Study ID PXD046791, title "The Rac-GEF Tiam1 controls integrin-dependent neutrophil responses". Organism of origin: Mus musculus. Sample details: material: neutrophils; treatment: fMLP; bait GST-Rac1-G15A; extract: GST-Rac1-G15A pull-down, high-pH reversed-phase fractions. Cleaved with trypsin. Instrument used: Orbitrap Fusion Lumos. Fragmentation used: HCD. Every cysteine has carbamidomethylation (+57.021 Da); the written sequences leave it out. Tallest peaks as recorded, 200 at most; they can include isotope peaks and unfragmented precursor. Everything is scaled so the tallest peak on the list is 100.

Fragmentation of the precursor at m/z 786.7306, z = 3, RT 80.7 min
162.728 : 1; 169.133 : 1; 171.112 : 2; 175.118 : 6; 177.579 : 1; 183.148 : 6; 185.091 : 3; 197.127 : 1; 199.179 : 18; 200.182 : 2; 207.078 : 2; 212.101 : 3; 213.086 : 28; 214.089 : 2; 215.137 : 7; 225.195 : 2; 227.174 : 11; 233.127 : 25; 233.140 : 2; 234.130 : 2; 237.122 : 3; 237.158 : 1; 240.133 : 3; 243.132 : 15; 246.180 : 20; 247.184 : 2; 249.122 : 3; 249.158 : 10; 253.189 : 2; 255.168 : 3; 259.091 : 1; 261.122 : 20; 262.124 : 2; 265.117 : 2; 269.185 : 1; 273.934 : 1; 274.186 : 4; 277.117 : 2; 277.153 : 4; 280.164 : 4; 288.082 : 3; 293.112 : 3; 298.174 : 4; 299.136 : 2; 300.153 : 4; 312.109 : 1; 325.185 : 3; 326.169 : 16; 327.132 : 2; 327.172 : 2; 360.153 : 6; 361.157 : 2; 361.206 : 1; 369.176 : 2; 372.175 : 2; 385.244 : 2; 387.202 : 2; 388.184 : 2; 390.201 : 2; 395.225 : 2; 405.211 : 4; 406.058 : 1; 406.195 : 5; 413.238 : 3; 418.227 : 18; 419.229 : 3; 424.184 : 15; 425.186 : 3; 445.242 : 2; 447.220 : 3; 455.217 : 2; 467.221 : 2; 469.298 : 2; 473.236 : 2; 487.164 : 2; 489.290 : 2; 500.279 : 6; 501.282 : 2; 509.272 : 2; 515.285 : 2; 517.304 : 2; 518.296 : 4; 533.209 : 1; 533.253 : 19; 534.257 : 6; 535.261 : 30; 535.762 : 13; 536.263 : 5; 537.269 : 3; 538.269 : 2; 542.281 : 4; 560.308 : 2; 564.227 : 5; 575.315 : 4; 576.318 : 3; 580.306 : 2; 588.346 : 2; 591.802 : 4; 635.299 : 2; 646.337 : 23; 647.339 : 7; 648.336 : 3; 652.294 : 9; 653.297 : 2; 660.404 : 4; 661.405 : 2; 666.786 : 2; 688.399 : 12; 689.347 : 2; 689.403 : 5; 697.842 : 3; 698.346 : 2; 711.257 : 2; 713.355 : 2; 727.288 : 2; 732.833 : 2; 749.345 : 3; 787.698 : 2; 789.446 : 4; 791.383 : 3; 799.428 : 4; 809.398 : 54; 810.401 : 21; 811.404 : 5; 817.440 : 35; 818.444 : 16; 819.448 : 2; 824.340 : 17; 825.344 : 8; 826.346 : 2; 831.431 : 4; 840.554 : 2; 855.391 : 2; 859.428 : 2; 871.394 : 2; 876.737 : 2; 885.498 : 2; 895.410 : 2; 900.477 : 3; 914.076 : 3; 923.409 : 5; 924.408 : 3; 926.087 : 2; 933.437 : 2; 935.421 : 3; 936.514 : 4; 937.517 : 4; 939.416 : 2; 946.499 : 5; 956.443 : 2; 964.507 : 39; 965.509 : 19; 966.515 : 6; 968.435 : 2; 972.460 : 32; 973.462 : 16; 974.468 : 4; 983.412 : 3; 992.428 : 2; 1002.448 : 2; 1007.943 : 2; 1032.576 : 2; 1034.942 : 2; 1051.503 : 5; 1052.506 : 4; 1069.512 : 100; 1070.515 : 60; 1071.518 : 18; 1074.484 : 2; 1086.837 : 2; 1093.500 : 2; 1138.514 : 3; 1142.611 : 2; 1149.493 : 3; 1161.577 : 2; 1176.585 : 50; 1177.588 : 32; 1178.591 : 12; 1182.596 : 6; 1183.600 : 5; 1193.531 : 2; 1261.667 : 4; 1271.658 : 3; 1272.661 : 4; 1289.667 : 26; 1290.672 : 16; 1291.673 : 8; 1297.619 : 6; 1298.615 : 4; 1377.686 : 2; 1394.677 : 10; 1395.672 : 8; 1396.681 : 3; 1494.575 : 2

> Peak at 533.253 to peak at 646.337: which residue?
Measured gap 113.084 versus residue mass 113.084: a match to leucine or isoleucine (L/I).

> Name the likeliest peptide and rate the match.
KFELGLEFPN(+0.98)LPYYIDGDVK [0.99]

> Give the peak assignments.
y2 +VK = 246.180 | y3 +D = 361.206 | y4 +G = 418.227 | y5 +D = 533.253 | y6 +I = 646.337 | y7 +Y = 809.398 | y8 +Y = 972.460 | y9 +P = 1069.512 | y9(2+) = 535.261 | y10 +L = 1182.596 | y10(2+) = 591.802 | y11 +N(+0.98) = 1297.619 | y12 +P = 1394.677 | y12(2+) = 697.842 | b3 +KFE = 405.211 | b4 +L = 518.296 | b5 +G = 575.315 | b6 +L = 688.399 | b7 +E = 817.440 | b8 +F = 964.507 | b10 +PN(+0.98) = 1176.585 | b11 +L = 1289.667 | y7-18 = 791.383 | y9-18 = 1051.503 | b3-18 = 387.202 | b3-17 = 388.184 | b4-18 = 500.279 | b7-18 = 799.428 | b8-18 = 946.499 | b11-18 = 1271.658 | a6 = 660.404 | a7 = 789.446 | a8 = 936.514 | a11 = 1261.667 | internal LG = 171.112 | internal PN(+0.98)-28 = 185.091 | internal PN(+0.98) = 213.086 | internal EL-28 = 215.137 | internal PY-28 = 233.127 | internal EL = 243.132 | internal FE-28 = 249.122 | internal YI-28 = 249.158 | internal PY = 261.122 | internal FE = 277.117 | internal YI = 277.153 | internal DGD = 288.082 | internal YY-28 = 299.136 | internal ELG = 300.153 | internal PN(+0.98)L = 326.169 | internal YY = 327.132 | internal FPN(+0.98) = 360.153 | internal FEL = 390.201 | internal ELGL = 413.238 | internal PYY = 424.184 | internal FELG = 447.220 | internal FPN(+0.98)L = 473.236 | internal LPYY = 537.269 | internal PYYID = 652.294 | internal PN(+0.98)LPYY = 749.345 | internal PN(+0.98) iso1 = 214.089 | internal PY-28 iso1 = 234.130 | y2 iso1 = 247.184 | internal PY iso1 = 262.124 | internal PN(+0.98)L iso1 = 327.172 | internal FPN(+0.98) iso1 = 361.157 | y4 iso1 = 419.229 | internal PYY iso1 = 425.186 | b4-18 iso1 = 501.282 | y5 iso1 = 534.257 | y9(2+) iso1 = 535.762 | y9(2+) iso2 = 536.263 | b5 iso1 = 576.318 | y6 iso1 = 647.339 | internal PYYID iso1 = 653.297 | a6 iso1 = 661.405 | b6 iso1 = 689.403 | y12(2+) iso1 = 698.346 | y7 iso1 = 810.401 | y7 iso2 = 811.404 | b7 iso1 = 818.444 | b7 iso2 = 819.448 | a8 iso1 = 937.517 | b8 iso1 = 965.509 | b8 iso2 = 966.515 | y8 iso1 = 973.462 | y8 iso2 = 974.468 | y9-18 iso1 = 1052.506 | y9 iso1 = 1070.515 | y9 iso2 = 1071.518 | b10 iso1 = 1177.588 | b10 iso2 = 1178.591 | y10 iso1 = 1183.600 | b11-18 iso1 = 1272.661 | b11 iso1 = 1290.672 | b11 iso2 = 1291.673 | y11 iso1 = 1298.615 | y12 iso1 = 1395.672 | y12 iso2 = 1396.681

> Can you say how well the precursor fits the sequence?
By calculation the m/z is 786.7350, which means an error of -5.6 ppm.

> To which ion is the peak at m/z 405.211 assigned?
The identity of the m/z 405.211 peak is b3: the first 3 residues (KFE), charge 1+.

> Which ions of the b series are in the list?
b3, b4, b5, b6, b7, b8, b10 and b11.

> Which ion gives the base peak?
Assignment for m/z 1069.512: y9, i.e. the last 9 residues (PYYIDGDVK), charge 1+.